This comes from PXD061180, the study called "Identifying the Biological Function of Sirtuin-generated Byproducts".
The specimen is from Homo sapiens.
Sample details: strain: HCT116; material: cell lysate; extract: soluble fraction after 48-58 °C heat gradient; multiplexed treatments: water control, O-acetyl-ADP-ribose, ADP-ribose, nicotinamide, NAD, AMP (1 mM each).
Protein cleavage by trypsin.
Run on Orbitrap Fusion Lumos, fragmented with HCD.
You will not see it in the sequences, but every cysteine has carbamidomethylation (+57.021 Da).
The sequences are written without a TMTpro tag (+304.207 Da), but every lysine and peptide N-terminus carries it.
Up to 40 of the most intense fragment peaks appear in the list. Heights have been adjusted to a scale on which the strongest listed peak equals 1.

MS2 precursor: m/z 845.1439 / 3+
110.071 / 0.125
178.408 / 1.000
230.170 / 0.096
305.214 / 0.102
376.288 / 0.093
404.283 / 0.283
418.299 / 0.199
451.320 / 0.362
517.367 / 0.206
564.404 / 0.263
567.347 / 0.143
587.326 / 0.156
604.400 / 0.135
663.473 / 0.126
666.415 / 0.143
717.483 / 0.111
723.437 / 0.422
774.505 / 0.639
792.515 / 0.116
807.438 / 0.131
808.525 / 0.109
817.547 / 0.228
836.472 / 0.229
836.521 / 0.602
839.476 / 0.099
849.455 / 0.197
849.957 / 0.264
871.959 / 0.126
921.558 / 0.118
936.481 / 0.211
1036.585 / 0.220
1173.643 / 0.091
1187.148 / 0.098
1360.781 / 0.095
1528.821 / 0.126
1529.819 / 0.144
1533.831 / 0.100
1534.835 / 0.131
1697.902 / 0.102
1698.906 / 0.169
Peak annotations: y1 at 451.320, y2 at 564.404, y3 at 663.473, y4 at 792.515, y5 at 921.558, y6 at 1036.585, y7 at 1173.643, y7²⁺ at 587.326, y13 at 1697.902, y13²⁺ at 849.455, b1 at 404.283, b2 at 567.347, b3 at 666.415, b4 at 723.437, b5 at 836.521, b11 at 1360.781, y4-H2O at 774.505, a1 at 376.288, a5 at 808.525, p-NH3³⁺ at 839.476, imm H at 110.071, whole tag at 305.214, y13²⁺ isotope at 849.957, y13 isotope at 1698.906
Best match: VYVGIPIGEGAHDEEVLK - 0.99
Modifications: only the fixed ones
Elemental formula: C103[13C]14H187N23[15N]4O34
Monoisotopic mass: 2532.4085 Da
Precursor error: +0.5 ppm
Bonds covered: 12 of 17
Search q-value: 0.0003
Protein match: Lysine-specific demethylase 3B (KDM3B, Q7LBC6)
Protein positions: 1571-1588
Species: Homo sapiens